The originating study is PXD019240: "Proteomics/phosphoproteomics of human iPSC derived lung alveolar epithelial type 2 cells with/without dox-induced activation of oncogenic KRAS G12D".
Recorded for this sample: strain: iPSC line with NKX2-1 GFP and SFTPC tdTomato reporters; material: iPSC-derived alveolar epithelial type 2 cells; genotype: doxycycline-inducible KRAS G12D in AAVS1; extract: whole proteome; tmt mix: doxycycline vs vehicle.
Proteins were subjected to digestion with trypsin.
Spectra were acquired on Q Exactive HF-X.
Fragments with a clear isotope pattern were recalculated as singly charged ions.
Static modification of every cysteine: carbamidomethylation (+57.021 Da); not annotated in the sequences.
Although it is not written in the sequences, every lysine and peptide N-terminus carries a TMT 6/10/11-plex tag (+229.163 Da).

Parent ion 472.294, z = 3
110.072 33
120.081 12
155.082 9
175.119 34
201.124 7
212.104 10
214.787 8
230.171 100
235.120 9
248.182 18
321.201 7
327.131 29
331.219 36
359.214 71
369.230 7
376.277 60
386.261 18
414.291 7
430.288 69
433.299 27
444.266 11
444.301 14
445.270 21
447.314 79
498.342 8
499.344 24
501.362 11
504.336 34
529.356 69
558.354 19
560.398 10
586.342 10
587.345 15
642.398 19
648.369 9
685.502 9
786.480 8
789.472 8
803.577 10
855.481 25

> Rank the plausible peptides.
TVVPGGDLAK
Confidence: 0.99

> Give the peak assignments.
212.104 internal-PGG, 230.171 tag ion, 327.131 internal-PGGD, 331.219 b1, 376.277 y1, 430.288 b2, 447.314 y2, 501.362 a3, 529.356 b3, 560.398 y3, 789.472 y6, 855.481 b7